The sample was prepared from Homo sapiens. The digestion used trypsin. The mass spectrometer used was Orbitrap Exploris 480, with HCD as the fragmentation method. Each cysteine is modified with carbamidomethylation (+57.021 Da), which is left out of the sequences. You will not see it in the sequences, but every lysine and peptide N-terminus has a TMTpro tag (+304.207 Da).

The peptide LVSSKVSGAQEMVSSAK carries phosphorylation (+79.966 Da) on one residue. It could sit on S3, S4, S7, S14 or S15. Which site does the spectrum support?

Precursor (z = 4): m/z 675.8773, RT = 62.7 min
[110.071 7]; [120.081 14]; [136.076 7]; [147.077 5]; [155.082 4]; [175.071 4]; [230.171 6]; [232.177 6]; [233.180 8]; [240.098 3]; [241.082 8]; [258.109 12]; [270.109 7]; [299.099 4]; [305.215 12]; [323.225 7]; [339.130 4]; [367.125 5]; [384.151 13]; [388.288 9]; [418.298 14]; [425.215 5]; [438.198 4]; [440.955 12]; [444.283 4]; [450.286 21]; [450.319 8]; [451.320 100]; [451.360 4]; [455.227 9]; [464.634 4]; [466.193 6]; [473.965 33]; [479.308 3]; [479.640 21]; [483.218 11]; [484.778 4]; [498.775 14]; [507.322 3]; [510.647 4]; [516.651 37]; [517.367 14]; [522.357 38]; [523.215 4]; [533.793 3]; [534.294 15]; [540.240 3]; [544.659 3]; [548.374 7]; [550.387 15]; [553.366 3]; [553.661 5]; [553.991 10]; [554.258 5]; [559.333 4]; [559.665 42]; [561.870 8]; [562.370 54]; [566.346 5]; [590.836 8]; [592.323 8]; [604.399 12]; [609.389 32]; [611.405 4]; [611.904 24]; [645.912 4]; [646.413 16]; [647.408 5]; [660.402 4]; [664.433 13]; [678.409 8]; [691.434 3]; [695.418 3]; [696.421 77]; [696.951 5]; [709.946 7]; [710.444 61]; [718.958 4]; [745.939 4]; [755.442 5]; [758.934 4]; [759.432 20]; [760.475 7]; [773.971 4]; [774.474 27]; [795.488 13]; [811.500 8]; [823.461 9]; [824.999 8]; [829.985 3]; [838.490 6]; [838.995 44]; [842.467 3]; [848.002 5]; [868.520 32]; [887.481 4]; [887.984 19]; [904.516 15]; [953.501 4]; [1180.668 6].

The modification is located at S7, i.e. LVSSKVS(ph)GAQEMVSSAK. Looking at b5++ at 562.370, b6++ at 611.904 and b4+ at 691.434, the match is with S7, not with S4. Take b5++ at 562.370, b3+ at 604.399 and b6++ at 611.904: this evidence fits S7 and not S3. Judged by y4+ at 696.421, b9++ at 759.432 and b11++ at 887.984, the fit is to S7 and not to S14.

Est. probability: 99%
Fragment annotation: y1+ +K 451.320, y2+ +A 522.357, y3+ +S 609.389, y4+ +S 696.421, y5+ +V 795.488, y8++ +QEM 592.323, b1+ +L 418.298, b2+ +V 517.367, b3+ +S 604.399, b4+ +S 691.434, b5++ +K 562.370, b6++ +V 611.904, b9++ +S(ph)GA 759.432, b10++ +Q 823.461, b11++ +E 887.984, b12++ +M 953.501, y4-H2O+ 678.409, b5-H2O++ 553.366, b7-H3PO4++ 646.413, b9-H3PO4++ 710.444, b10-H3PO4++ 774.474, b11-H3PO4++ 838.995, b12-H3PO4++ 904.516, SS-CO internal 147.077, SS internal 175.071, QE-H2O internal 240.098, QE internal 258.109, cleaved tag 305.215